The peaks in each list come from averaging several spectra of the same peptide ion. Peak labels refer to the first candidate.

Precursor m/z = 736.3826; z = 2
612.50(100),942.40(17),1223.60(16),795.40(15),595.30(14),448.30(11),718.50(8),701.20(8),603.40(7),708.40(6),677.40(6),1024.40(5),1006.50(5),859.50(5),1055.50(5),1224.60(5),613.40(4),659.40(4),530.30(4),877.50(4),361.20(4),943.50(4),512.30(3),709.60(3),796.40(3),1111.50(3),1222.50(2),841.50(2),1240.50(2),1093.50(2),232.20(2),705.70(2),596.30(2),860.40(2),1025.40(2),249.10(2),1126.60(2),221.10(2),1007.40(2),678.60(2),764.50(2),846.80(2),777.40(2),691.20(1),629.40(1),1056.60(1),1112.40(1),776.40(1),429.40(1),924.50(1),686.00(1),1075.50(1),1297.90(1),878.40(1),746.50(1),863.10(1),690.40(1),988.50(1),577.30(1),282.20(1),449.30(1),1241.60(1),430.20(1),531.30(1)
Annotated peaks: y2 232.20 | y3 361.20 | y4 448.30 | y5 595.30 | y6 708.40 | y7 795.40 | y8 942.40 | y9 1055.50 | y11 1223.60 | y11++ 612.50 | b5 530.30 | b6 677.40 | b8 877.50 | b10 1111.50 | b11 1240.50 | y11-H2O++ 603.40 | b5-H2O 512.30 | b6-H2O 659.40 | b8-H2O 859.50 | b9-H2O 1006.50 | b10-H2O 1093.50 | b11-H2O 1222.50 | y4 iso1 449.30 | b5 iso1 531.30 | y5 iso1 596.30 | b6 iso1 678.60 | y6 iso1 709.60 | y7 iso1 796.40 | b8-H2O iso1 860.40 | b8 iso1 878.40 | y8 iso1 943.50 | b9-H2O iso1 1007.40 | y9 iso1 1056.60 | b10 iso1 1112.40 | y11 iso1 1224.60 | b11 iso1 1241.60
Peptide matches:
  TFPALFSLFSEGR 0.99
Mods: none | Monoisotopic mass: 1470.7507 Da | Explained intensity: 82% | Order taken from the database: T1-F2, P3-A4, G12-R13

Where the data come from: Taxon: Schizosaccharomyces pombe. The experiment used CID for fragmentation. MS2 resolution: low (0.5 m/z tolerance).